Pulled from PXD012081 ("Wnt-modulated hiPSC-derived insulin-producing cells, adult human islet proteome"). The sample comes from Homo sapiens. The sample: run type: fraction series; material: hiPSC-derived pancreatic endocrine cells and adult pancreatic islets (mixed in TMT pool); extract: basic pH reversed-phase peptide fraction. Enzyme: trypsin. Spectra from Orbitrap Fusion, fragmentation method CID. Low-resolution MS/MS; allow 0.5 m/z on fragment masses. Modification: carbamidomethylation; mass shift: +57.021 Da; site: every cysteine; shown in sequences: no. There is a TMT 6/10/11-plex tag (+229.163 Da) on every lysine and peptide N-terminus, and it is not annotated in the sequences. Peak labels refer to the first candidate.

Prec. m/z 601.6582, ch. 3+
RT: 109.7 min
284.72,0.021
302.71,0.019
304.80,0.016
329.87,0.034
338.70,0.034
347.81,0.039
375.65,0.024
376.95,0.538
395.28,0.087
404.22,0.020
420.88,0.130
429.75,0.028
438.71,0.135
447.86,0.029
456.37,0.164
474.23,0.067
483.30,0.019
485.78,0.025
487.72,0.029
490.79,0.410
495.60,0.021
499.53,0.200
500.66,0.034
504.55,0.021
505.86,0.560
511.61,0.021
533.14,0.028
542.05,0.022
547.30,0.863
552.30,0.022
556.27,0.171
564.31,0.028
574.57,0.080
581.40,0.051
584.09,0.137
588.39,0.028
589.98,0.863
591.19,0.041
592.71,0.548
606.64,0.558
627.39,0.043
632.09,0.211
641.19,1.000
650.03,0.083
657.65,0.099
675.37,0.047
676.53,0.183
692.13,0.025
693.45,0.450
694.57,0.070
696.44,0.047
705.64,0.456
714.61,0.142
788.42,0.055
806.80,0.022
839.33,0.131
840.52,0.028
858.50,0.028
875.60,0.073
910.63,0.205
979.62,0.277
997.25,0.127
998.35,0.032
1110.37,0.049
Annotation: 592.71 is y3; 693.45 is y4; 676.53 is b4; 839.33 is b5; 910.63 is b6; 499.53 is b7^2; 556.27 is b8^2; 606.64 is b9^2; 650.03 is b10^2; 714.61 is b11^2; 574.57 is y3-18; 979.62 is b7-18; 641.19 is b10-18^2; 705.64 is b11-18^2; 694.57 is y4+i; 840.52 is b5+i
Ranked matches:
  DMSLYASLTSEK [near certain, 99%]
PTMs: only the fixed ones; Chemical formula: C73[13C]8H133N15[15N]2O26S; Calculated monoisotopic mass: 1801.9537 Da; Intensity explained: 46%; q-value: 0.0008; Species: Homo sapiens